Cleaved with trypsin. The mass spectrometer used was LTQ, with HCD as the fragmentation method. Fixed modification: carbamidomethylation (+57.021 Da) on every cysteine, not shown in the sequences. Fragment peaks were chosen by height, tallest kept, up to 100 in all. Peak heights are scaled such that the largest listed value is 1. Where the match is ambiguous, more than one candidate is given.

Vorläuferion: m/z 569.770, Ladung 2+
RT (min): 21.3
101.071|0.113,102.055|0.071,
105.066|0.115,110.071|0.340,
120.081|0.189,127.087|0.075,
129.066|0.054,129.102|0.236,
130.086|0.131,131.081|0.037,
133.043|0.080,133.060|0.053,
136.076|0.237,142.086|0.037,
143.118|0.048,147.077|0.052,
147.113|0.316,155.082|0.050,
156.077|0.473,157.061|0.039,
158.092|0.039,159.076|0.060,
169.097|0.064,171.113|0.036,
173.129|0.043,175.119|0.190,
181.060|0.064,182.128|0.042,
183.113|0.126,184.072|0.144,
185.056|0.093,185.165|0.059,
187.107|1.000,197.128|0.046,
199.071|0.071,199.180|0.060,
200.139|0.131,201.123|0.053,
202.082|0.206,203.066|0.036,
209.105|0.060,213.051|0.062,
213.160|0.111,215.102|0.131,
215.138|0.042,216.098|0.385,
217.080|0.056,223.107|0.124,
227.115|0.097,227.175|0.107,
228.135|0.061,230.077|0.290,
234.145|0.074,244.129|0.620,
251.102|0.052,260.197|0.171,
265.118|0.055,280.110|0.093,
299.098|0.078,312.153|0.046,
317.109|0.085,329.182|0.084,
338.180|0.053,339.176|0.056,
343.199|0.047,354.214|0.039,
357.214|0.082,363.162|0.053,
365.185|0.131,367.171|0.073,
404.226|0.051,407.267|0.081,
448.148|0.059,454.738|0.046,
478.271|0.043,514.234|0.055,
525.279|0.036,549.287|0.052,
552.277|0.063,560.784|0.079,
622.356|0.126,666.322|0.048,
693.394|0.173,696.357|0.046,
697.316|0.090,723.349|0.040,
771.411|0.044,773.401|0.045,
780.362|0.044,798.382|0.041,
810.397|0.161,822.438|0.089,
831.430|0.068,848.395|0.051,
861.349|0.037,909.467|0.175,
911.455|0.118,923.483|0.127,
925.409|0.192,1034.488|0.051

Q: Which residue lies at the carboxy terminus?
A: K, lysine.

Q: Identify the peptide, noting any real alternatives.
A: NDSEASQFLK
P(correct): 99%

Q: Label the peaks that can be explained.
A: 101.071 Q immonium | 102.055 E immonium | 120.081 F immonium | 129.102 y(1)-H2O | 130.086 y(1)-NH3 | 147.113 y(1) | 202.082 a(2) | 213.051 b(2)-NH3 | 230.077 b(2) | 260.197 y(2) | 299.098 b(3)-H2O | 317.109 b(3) | 407.267 y(3) | 622.356 y(5) | 693.394 y(6) | 822.438 y(7) | 909.467 y(8)

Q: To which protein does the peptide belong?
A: Protein unc-13 homolog (PATROL1, Q8RX56), residues 1082 to 1091; number of other genes with the same peptide: 3.

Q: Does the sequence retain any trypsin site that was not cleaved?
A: No missed cleavages.

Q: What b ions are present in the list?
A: b2 and b3.